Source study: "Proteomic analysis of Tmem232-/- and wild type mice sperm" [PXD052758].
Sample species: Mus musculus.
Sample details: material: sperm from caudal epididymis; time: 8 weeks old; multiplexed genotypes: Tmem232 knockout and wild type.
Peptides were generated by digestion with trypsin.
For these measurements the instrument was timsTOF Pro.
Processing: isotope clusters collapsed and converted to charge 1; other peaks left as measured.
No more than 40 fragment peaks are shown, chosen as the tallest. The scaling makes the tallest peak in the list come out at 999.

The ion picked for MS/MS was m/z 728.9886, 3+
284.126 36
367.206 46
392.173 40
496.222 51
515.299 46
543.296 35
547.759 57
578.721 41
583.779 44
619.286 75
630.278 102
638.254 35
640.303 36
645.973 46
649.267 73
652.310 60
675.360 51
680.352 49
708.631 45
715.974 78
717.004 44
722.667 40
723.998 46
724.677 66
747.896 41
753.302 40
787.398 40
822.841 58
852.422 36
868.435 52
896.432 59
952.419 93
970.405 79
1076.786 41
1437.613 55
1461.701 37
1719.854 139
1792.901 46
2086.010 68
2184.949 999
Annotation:
- 515.299: a5
- 543.296: b5
- 619.286: y11++
- 649.267: y5
- 680.352: b6
- 753.302: y13++
- 970.405: b17++
- 1437.613: b13
- 2184.949: p
Call: GPQLFHMDPSGTFVQC[Carbamidomethyl]DAR with a sodium ion in place of a proton (+21.982 Da) (unlocalised) (confidence 0.40)